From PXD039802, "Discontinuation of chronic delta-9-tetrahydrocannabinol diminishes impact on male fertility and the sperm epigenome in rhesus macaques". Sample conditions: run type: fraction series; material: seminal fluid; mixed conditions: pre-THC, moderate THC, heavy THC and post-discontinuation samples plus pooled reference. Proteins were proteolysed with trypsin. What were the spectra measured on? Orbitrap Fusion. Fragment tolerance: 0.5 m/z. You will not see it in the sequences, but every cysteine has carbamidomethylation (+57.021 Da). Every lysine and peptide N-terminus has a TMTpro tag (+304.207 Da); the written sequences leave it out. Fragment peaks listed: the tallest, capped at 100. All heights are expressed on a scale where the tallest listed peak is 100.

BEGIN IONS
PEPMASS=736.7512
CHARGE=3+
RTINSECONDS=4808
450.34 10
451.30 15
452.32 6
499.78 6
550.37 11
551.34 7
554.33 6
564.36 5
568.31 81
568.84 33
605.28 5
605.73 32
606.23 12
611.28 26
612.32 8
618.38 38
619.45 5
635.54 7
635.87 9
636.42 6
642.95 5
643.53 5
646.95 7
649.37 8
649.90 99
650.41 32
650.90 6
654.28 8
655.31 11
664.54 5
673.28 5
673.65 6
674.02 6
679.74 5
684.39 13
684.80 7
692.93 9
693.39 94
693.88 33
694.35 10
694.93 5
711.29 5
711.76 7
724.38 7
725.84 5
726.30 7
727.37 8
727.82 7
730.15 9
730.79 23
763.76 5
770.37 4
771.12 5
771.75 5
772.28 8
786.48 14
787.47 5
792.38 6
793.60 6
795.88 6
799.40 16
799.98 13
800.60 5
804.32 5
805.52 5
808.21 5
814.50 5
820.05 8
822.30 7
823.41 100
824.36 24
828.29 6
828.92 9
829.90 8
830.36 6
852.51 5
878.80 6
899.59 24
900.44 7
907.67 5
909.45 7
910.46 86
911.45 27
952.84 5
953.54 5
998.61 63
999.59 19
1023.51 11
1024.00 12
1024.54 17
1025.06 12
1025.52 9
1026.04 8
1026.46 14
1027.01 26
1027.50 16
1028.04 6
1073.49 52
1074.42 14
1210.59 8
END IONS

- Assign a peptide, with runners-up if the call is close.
  SIIPAIVHYSPDCK
Est. probability: 99%

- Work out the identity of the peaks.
  451.30 → y1
452.32 → y1 M+1
568.31 → b8^2+
605.73 → y7^2+
611.28 → y2
612.32 → y2 M+1
618.38 → b3
619.45 → b3 M+1
649.90 → b9^2+
655.31 → y8^2+
684.39 → b10-H2O^2+
693.39 → b10^2+
726.30 → y3
730.79 → prec-H2O^3+
786.48 → b5
787.47 → b5 M+1
795.88 → y11^2+
799.40 → b12^2+
823.41 → y4
824.36 → y4 M+1
852.51 → y12^2+
899.59 → b6
900.44 → b6 M+1
910.46 → y5
911.45 → y5 M+1
998.61 → b7
999.59 → b7 M+1
1073.49 → y6
1074.42 → y6 M+1
1210.59 → y7